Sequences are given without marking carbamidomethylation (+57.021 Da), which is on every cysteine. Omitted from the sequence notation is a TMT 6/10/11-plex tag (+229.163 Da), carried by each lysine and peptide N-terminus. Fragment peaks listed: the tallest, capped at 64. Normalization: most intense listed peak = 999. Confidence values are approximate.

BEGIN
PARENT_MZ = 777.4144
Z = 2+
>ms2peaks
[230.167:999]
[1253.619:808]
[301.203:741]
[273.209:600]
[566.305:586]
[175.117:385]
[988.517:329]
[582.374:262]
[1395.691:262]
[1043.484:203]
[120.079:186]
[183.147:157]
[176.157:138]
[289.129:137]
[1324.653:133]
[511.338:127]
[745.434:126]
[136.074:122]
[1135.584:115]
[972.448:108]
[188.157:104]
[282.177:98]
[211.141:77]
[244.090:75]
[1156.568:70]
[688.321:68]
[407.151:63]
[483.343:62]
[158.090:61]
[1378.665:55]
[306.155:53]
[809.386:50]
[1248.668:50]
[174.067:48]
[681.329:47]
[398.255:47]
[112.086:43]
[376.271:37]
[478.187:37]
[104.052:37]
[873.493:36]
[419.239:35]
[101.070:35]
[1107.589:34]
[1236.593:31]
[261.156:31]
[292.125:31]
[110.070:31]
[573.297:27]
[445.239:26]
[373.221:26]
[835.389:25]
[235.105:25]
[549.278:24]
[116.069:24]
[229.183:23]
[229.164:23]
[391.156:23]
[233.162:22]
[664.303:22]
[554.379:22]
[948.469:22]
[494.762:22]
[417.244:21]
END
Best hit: APIAYQDFIMR, 99%
Modified residues: only the fixed ones
Molecular formula: C69[13C]4H113N16[15N]O18S
Intensity explained: 88%
Bonds covered: 10 of 10
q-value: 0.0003
Protein: MACPF domain-containing protein (NEMVEDRAFT_v1g196263, A7RF41)
Protein positions: 286-296
Organism: Nematostella vectensis
Precursor neutral mass: 1552.814 Da
Stretches of unproven order: none
Labelled peaks: 101.070 -> Imm-Q | 104.052 -> Imm-M | 112.086 -> Imm-R-NH3 | 120.079 -> Imm-F | 136.074 -> Imm-Y | 158.090 -> y1-NH3+ | 175.117 -> y1+ | 183.147 -> internal PI-CO | 211.141 -> internal PI | 230.167 -> cleaved tag | 233.162 -> internal FI-CO | 235.105 -> internal AY | 244.090 -> internal QD | 261.156 -> internal FI | 273.209 -> a1+ | 282.177 -> internal PIA | 289.129 -> y2-NH3+ | 292.125 -> internal YQ | 301.203 -> b1+ | 306.155 -> y2+ | 391.156 -> internal QDF | 398.255 -> b2+ | 407.151 -> internal YQD | 419.239 -> y3+ | 445.239 -> internal PIAY | 478.187 -> internal AYQD | 483.343 -> a3+ | 511.338 -> b3+ | 549.278 -> y4-NH3+ | 554.379 -> a4+ | 566.305 -> y4+ | 573.297 -> internal PIAYQ | 582.374 -> b4+ | 664.303 -> y5-NH3+ | 681.329 -> y5+ | 688.321 -> internal PIAYQD | 745.434 -> b5+ | 809.386 -> y6+ | 873.493 -> b6+ | 972.448 -> y7+ | 988.517 -> b7+ | 1043.484 -> y8+ | 1107.589 -> a8+ | 1135.584 -> b8+ | 1156.568 -> y9+ | 1236.593 -> y10-NH3+ | 1248.668 -> b9+ | 1253.619 -> y10+

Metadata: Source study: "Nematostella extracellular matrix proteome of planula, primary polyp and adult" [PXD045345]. The sample material stems from Nematostella vectensis. Conditions of this sample: material: decellularized mesoglea (extracellular matrix). Cleaved with trypsin. Instrument | Q Exactive.